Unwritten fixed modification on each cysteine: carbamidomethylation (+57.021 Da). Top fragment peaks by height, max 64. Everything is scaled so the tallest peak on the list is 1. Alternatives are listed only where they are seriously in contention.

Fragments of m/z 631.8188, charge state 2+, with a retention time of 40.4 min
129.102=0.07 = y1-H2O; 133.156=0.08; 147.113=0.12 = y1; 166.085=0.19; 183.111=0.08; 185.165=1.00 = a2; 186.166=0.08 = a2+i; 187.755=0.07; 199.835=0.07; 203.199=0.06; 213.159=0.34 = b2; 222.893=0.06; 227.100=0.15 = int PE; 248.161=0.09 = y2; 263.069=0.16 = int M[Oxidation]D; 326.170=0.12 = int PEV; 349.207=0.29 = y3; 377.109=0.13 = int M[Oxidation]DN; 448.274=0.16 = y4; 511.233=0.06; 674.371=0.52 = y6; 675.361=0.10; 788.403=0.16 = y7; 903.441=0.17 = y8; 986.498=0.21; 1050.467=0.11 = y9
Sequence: LVM[Oxidation]DNPEVTTK 0.99
Chemical formula: C53H91N13O20S
Calculated monoisotopic mass: 1261.6224 Da
Explained intensity: 79%
Cleavages seen: 8 of 10
Source protein: DNA gyrase subunit A (gyrA, P72524)
Order not shown by the fragments: L1-V2, P6-E7

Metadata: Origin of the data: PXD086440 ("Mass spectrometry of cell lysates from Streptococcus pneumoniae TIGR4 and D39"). The study's record names Streptococcus pneumoniae TIGR4 and Streptococcus pneumoniae D39. Cleavage enzyme: trypsin. The data come from Q Exactive HF.